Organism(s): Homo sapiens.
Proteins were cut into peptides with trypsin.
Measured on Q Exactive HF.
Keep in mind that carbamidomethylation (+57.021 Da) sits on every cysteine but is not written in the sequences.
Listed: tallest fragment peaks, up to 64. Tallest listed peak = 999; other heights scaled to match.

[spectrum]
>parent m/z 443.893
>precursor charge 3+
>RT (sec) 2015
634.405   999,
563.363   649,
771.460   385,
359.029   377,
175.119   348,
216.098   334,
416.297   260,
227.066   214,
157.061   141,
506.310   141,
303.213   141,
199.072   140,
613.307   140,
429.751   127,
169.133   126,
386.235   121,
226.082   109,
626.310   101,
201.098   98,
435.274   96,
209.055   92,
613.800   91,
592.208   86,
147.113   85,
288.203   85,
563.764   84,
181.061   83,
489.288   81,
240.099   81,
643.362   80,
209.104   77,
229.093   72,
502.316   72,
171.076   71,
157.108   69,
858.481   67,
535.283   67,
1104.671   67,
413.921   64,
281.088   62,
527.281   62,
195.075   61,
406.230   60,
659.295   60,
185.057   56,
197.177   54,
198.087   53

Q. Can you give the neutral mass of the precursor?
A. Neutral mass: 1328.657 Da; formula: (m/z − 1.00728) × 3.

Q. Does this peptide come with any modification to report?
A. No, nothing to report.

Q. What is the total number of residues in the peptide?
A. Peptide length = 11 residues.

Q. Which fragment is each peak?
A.
y1 +K	147.113
y2 +R	303.213
y3 +I	416.297
y4 +F	563.363
y5 +A	634.405
y6 +H	771.460
y6²⁺	386.235
y7²⁺ +S	429.751
y9-NH3²⁺	535.283
b2-H2O	226.082
b2-NH3	227.066
a2	216.098
NN-CO internal	201.098
HA internal	209.104
NN internal	229.093

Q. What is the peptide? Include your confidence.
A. NENNSHAFIRK
Reliability: 0.99
Close rivals: -